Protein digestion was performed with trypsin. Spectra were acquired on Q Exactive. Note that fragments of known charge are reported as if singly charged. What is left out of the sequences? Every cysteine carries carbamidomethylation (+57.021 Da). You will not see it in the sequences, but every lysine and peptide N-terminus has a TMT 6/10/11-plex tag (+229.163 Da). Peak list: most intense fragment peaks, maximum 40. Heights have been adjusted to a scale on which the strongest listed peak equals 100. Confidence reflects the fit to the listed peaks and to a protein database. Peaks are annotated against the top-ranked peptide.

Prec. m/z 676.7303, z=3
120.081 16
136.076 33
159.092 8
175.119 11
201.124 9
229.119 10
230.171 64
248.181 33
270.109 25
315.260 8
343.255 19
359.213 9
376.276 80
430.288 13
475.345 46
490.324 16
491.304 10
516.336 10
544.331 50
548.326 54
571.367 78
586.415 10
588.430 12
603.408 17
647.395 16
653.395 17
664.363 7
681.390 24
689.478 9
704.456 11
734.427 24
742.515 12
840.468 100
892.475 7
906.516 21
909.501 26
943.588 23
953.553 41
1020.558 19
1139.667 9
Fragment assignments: int(IS) = 201.124, int(DL) = 229.119, whole tag = 230.171, int(PGD) = 270.109, b1 = 359.213, y1 = 376.276, y2 = 491.304, y3 = 548.326, b3 = 571.367, y4 = 647.395, y5 = 734.427, b6 = 840.468, b7 = 953.553
Best hit: EIVPGDLVEISVGDK (90%)
Molecular formula: C85[13C]8H156N18[15N]2O29
Neutral mass: 2027.169 Da